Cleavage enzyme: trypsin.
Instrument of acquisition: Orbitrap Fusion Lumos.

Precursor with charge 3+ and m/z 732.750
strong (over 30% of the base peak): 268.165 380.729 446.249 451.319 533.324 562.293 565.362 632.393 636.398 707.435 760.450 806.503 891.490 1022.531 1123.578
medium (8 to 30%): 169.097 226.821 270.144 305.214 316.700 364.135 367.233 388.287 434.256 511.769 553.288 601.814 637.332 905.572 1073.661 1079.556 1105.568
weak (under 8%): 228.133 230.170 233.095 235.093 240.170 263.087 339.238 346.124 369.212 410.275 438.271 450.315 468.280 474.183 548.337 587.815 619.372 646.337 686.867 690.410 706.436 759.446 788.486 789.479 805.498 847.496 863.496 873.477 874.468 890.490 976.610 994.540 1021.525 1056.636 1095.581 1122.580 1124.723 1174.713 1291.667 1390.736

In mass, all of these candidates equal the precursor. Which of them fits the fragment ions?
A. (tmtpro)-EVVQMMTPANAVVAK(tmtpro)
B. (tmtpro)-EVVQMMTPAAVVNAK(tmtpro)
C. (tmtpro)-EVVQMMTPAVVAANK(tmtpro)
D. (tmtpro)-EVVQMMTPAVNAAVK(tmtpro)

It's C: (tmtpro)-EVVQMMTPAVVAANK(tmtpro). Per candidate, the matched b and y ions number 13 for A, 14 for B, 18 for C and 15 for D.

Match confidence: very high
Fragment matches:
ion	m/z
b4	760.45
y4	707.44
y3	636.40
b5	891.49
b7	1123.58
y2	565.36
b3	632.39
b6	1022.53
y5	806.50
int(PAV)	268.17
b2	533.32
y1	451.32
int(PA)	169.10
y8	1073.66
b7-H2O	1105.57
b1	434.26
int(PAVV)	367.23
int(TPA)	270.14
whole tag	305.21
int(MMT)	364.14
y6	905.57
y3-NH3	619.37
y4-NH3	690.41
int(PAVVA)	438.27
int(MMT-H2O)	346.12
int(MT)	233.10
int(TPAV)	369.21
y2-NH3	548.34
a5	863.50
a7	1095.58
b9	1291.67
y5-NH3	789.48
a6	994.54
int(VQ)	228.13
int(MM)	263.09
b5-NH3	874.47
y7	976.61
y8-NH3	1056.64
y9	1174.71
b10	1390.74
b5-H2O	873.48
int(MM-CO)	235.09